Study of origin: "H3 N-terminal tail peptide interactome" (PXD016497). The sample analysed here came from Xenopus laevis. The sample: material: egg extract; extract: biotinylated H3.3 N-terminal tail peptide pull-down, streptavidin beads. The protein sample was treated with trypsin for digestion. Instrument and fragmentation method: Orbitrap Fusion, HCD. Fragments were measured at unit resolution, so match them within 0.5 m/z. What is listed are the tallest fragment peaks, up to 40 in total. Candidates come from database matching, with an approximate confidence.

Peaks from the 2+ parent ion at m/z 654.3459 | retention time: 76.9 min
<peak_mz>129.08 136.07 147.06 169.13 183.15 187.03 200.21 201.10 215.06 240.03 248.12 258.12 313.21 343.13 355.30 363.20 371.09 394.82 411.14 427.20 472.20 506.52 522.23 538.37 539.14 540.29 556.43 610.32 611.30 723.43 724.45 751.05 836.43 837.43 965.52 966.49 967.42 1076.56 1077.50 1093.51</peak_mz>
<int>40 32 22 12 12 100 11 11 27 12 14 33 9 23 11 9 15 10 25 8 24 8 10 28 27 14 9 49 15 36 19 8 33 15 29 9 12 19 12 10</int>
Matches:
  DVQELLAQYTK (prob. 99%)
Chemical formula: C58H94N14O20
Calculated monoisotopic mass: 1306.6769 Da
Precursor error: +0.3 ppm
Explained intensity: 72%
Bond coverage: 8 of 10
Residues the ladder does not order: D1-V2, A7-Q8
Fragment ions: 129.08 = y1-18 | 136.07 = Y immonium | 147.06 = y1 | 187.03 = a2 | 215.06 = b2 | 248.12 = y2 | 343.13 = b3 | 411.14 = y3 | 472.20 = b4 | 522.23 = y4-17 | 538.37 = y9-18(2+) | 610.32 = y5 | 611.30 = y5 13C | 723.43 = y6 | 724.45 = y6 13C | 836.43 = y7 | 837.43 = y7 13C | 965.52 = y8 | 966.49 = y8 13C | 1076.56 = y9-17 | 1077.50 = y9-17 13C | 1093.51 = y9